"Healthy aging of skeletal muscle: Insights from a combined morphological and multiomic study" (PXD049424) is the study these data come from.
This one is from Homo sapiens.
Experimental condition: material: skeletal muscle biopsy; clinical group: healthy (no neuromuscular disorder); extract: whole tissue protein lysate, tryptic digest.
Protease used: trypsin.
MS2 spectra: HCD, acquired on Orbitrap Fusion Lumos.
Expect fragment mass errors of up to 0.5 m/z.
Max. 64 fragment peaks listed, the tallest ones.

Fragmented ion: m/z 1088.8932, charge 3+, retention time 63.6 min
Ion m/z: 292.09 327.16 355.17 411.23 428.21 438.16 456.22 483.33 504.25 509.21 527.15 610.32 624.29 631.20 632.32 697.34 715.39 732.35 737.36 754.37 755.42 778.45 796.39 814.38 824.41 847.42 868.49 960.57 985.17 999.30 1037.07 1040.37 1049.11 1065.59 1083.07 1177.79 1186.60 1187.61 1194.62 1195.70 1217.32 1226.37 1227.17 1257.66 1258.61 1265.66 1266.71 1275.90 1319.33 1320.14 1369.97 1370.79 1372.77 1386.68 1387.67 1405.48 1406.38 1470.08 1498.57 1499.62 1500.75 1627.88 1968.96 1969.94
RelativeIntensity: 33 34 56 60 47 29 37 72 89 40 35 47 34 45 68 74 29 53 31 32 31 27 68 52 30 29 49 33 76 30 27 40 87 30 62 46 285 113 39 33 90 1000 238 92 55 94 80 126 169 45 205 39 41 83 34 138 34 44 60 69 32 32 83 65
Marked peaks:
504.25	y(4)
732.35	y(6)
847.42	y(7)
960.57	y(8)
1186.60	y(10)
1257.66	y(11)
1386.68	y(12)
1499.62	y(13)
1627.88	y(14)
1968.96	y(17)
985.17	y(17)^2+
1049.11	y(18)^2+
1177.79	y(21)^2+
1226.37	y(22)^2+
1275.90	y(23)^2+
1319.33	y(24)^2+
1369.97	y(25)^2+
1405.48	y(26)^2+
327.16	b(4)
456.22	b(5)
527.15	b(6)
814.38	b(9)
1217.32	y(22)-H2O^2+
438.16	b(5)-H2O
509.21	b(6)-H2O
610.32	b(7)-H2O
796.39	b(9)-H2O
428.21	a(5)
1187.61	y(10) isotope
1258.61	y(11) isotope
1387.67	y(12) isotope
1500.75	y(13) isotope
1969.94	y(17) isotope
Possible identities:
1. VGLGEATSVPGTVKPEDKLEAPELDLDSELR - 0.90
Formula: C141H234N36O52
Monoisotopic mass: 3263.6773 Da
Precursor mass error: -6.0 ppm
Backbone bonds with an ion: 18 of 30
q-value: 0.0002